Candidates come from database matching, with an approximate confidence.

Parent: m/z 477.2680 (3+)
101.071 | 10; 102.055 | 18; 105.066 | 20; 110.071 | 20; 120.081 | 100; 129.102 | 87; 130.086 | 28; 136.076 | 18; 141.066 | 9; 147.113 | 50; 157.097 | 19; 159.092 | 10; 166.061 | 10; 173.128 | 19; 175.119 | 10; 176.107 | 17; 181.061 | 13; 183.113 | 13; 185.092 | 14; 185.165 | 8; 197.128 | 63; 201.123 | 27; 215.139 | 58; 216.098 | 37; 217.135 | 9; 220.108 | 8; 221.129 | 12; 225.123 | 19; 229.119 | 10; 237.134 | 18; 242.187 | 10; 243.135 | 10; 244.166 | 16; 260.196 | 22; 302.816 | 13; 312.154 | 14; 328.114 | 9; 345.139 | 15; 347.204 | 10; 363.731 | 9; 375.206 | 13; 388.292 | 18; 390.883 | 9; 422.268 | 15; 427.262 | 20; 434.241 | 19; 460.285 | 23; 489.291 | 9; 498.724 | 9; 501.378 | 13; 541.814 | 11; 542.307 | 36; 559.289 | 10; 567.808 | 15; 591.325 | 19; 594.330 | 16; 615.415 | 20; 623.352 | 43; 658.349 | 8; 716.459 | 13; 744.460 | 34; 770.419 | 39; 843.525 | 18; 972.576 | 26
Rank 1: ELSQEVENLKLK
Posterior probability: 99%
Mods: none
Elemental formula: C62H108N16O22
Error: -0.2 ppm
Matched intensity: 42%
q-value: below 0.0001
Taxon: Mus musculus
Peak annotations:
y(1): 147.113
y(2): 260.196
y(3): 388.292
y(4): 501.378
y(5): 615.415
y(6): 744.460
y(7): 843.525
y(7)++: 422.268
y(8): 972.576
y(10)++: 594.330
b(2): 243.135
y(1)-H2O: 129.102
y(1)-NH3: 130.086
y(2)-H2O: 242.187
y(6)-H2O++: 363.731
y(9)-H2O++: 541.814
y(9)-NH3++: 542.307
b(2)-H2O: 225.123
b(3)-H2O: 312.154
a(1): 102.055
a(2): 215.139
internal SQE: 345.139
Q immonium: 101.071

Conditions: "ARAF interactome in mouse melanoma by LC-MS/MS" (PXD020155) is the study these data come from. The biological material was derived from Mus musculus. Conditions of this sample: strain: NRAS-mutated mouse melanoma cells; material: cultured melanoma cells; medium: HAM F-12 with 10% fetal bovine serum; extract: anti-ARAF immunoprecipitation, on-bead tryptic digest. Cleavage enzyme: trypsin. Spectra were recorded on Q Exactive HF-X using HCD fragmentation.